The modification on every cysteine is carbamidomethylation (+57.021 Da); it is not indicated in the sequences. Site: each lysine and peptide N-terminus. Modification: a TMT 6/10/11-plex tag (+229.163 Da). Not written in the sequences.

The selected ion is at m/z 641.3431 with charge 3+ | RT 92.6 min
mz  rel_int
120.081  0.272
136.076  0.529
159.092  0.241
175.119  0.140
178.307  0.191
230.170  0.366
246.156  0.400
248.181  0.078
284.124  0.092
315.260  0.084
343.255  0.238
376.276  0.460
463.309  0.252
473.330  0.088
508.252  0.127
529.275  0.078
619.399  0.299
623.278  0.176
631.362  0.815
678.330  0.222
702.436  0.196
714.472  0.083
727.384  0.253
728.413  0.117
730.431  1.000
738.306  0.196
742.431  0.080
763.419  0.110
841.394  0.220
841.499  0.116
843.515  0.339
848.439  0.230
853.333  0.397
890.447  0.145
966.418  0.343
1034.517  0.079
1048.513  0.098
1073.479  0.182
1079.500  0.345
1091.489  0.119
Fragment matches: 175.119 -> y1; 246.156 -> y2; 508.252 -> y4; 623.278 -> y5; 738.306 -> y6; 853.333 -> y7; 966.418 -> y8; 1079.500 -> y9; 343.255 -> b1; 631.362 -> b4; 730.431 -> b5; 843.515 -> b6; 315.260 -> a1; 702.436 -> a5; 120.081 -> immonium F; 230.170 -> whole tag
Call: ISSNVILLDDDFDAR, very strong
PTMs: only the fixed ones
Monoisotopic mass: 1920.9996 Da
Precursor error: +4.1 ppm
Precursor neutral mass: 1921.007 Da
Termini: one end was not made by the enzyme
Order not fixed by the main ion series: S2-N4, F12-D13

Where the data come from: The analysed material came from Arabidopsis thaliana. Recorded for this sample: strain: Col-4; material: seedlings; genotype: wild type; medium: half-strength Murashige and Skoog, 1% sucrose, agar; fraction: 5. Protease for the digest: trypsin. The fragmentation method was HCD, and the measurements were made on Orbitrap Fusion Lumos.